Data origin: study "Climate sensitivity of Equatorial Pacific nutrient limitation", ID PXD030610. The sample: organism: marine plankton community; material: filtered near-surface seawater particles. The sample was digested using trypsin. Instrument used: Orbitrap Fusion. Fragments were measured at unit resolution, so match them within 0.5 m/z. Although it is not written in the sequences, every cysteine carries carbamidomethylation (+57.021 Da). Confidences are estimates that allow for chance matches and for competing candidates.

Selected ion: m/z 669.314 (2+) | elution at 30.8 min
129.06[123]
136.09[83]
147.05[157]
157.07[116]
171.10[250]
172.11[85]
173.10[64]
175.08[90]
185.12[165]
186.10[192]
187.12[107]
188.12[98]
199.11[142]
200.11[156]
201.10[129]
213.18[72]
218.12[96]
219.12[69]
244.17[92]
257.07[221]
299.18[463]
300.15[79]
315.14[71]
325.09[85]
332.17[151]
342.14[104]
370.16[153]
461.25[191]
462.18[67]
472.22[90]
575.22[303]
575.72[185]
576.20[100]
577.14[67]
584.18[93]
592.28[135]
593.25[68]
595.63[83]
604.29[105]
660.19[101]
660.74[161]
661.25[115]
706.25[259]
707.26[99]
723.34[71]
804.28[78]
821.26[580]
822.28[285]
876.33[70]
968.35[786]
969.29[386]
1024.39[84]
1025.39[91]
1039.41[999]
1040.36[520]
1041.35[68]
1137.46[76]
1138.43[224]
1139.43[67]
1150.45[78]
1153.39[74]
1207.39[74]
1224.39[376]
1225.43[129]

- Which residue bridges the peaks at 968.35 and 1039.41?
  The difference is 71.06, which corresponds to alanine (A), residue mass 71.04.

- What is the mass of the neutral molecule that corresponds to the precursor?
  1336.613 Da, calculated as (m/z − 1.00728) × 2.

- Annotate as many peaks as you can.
  y1 +K 147.05, y2 +A 218.12, y3 +N 332.17, y4 +E 461.25, y5 +M 592.28, y6 +N 706.25, y7 +D 821.26, y8 +F 968.35, y9 +A 1039.41, y10^2+ +Q 584.18, y11 +G 1224.39, b2 +IG 171.10, b3 +Q 299.18, b4 +A 370.16, y1-H2O 129.06, y2-H2O 200.11, y3-NH3 315.14, y7-NH3 804.28, y10-NH3 1150.45, y11-NH3 1207.39, a4 342.14, y5-NH3 or y10-H2O^2+ 575.22, precursor-H2O^2+ 660.19, y4 M+1 462.18, y5 M+1 593.25, y6 M+1 707.26, y7 M+1 822.28, y8 M+1 969.29, y9 M+1 1040.36, y11 M+1 1225.43

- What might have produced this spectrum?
  * IGQAFDNMENAK, probability 99%

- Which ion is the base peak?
  Peak m/z 1039.41 -> y9: the last 9 residues (AFDNMENAK), charge 1+.